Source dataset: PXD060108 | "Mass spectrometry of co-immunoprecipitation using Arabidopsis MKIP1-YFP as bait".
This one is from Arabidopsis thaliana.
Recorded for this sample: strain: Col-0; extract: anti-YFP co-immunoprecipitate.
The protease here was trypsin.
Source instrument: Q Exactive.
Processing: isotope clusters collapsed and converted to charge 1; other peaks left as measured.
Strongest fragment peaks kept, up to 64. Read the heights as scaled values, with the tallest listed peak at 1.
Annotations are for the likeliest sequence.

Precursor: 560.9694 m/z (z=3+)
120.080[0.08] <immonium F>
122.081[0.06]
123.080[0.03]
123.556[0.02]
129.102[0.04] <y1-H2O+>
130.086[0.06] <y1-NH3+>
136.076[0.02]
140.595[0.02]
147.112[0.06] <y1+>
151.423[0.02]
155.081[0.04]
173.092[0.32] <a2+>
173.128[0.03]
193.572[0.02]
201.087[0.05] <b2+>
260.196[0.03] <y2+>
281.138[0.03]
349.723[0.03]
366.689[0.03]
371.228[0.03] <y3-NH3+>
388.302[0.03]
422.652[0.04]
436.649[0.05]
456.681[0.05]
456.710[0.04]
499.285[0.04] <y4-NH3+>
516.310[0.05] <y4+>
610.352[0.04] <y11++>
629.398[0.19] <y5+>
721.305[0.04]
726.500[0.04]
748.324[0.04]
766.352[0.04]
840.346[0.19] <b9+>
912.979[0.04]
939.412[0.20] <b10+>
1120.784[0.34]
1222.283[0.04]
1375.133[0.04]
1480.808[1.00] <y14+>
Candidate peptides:
  AEGGFLGADVILQQLK, carrying a sodium ion in place of a proton (+21.982 Da) at an undetermined site (fairly confident, 90%)